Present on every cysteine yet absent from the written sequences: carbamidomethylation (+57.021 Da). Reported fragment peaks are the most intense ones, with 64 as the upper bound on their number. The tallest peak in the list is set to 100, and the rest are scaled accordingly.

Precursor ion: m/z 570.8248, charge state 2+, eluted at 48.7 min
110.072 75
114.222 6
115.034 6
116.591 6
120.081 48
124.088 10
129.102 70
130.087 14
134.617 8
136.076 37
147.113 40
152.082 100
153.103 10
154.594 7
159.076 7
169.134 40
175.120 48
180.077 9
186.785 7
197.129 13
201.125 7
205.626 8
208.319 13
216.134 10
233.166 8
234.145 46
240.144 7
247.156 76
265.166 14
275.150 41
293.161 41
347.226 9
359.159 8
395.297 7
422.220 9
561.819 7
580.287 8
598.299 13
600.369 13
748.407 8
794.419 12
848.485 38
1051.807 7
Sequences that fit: {"[Acetyl]-HLFTGPVLSK": "medium, 80%"}
Ion assignments: immonium H (110.072) | immonium F (120.081) | y1-H2O (129.102) | y1-NH3 (130.087) | y1 (147.113) | a1 (152.082) | internal TG (159.076) | internal PV-CO (169.134) | b1 (180.077) | internal PV (197.129) | internal LS (201.125) | y2-H2O (216.134) | y2 (234.145) | a2 (265.166) | b2-H2O (275.150) | b2 (293.161) | y3 (347.226) | b3-H2O (422.220) | prec-H2O^2 (561.819) | b5-H2O (580.287) | b5 (598.299) | y6 (600.369) | b7 (794.419) | y8 (848.485)

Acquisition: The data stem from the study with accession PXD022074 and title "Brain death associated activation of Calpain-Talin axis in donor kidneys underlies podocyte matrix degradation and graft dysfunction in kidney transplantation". In terms of species, the sample is from Homo sapiens. Recorded for this sample: run type: fraction series; material: kidney cortex biopsy, pooled; fraction: gel slice 15. Protease for the digest: trypsin. The data come from Q Exactive HF.